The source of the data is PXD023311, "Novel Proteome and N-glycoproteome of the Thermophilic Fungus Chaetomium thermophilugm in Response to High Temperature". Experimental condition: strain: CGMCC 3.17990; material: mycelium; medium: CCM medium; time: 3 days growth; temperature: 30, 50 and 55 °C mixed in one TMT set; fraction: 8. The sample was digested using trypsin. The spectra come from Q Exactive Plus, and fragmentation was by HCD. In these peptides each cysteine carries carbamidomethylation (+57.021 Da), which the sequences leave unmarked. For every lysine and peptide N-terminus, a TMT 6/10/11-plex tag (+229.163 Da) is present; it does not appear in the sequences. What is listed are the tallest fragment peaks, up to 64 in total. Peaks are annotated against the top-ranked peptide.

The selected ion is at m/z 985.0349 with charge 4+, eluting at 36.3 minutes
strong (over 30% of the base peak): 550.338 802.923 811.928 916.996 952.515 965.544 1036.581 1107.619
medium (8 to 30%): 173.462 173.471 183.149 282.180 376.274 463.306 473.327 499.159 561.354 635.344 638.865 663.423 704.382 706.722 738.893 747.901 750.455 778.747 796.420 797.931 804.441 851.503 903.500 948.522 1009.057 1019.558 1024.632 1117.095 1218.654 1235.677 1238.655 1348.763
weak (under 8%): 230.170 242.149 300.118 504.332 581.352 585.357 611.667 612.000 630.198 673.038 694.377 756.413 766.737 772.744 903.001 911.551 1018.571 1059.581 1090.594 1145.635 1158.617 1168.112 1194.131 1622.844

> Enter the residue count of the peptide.
The peptide is 35 residues long.

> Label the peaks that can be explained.
m/z 376.274: y1 +K
m/z 463.306: y2 +S
m/z 550.338: y3 +S
m/z 663.423: y4 +L
m/z 750.455: y5 +S
m/z 851.503: y6 +T
m/z 965.544: y7 +N
m/z 1036.581: y8 +A
m/z 1107.619: y9 +A
m/z 1235.677: y10 +Q
m/z 1348.763: y11 +L
m/z 585.357: b5
m/z 911.551: b8 +VQV
m/z 1024.632: b9 +L
m/z 581.352: b10++ +H
m/z 638.865: b11++ +D
m/z 704.382: b12++ +M
m/z 747.901: b13++ +S
m/z 1622.844: b14 +Q
m/z 811.928: b14++
m/z 916.996: b16++ +PI
m/z 952.515: b17++ +A
m/z 1009.057: b18++ +L
m/z 1059.581: b19++ +T
m/z 1117.095: b20++ +D
m/z 1238.655: b23++ +TAA
m/z 948.522: y7-NH3
m/z 1018.571: y8-H2O
m/z 1019.558: y8-NH3
m/z 1090.594: y9-NH3
m/z 1218.654: y10-NH3
m/z 738.893: b13-H2O++
m/z 802.923: b14-H2O++
m/z 1158.617: b21-H2O++
m/z 1194.131: b22-H2O++
m/z 242.149: LQ internal
m/z 282.180: PIA internal
m/z 230.170: tag ion

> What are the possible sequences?
- AAAAAVQVLHDMSQPIALTDTAALLQAANTSLSSK (90%)

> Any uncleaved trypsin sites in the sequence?
None were missed.

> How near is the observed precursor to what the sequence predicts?
Expected m/z 985.0422; deviation -7.4 ppm.

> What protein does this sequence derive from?
T-complex protein 1 subunit delta (CTHT_0054460, G0SBR0, Chaetomium thermophilum), residues 156 to 190.

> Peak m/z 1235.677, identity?
m/z 1235.677 is due to y10, that is, the last 10 residues (QAANTSLSSK), charge 1+.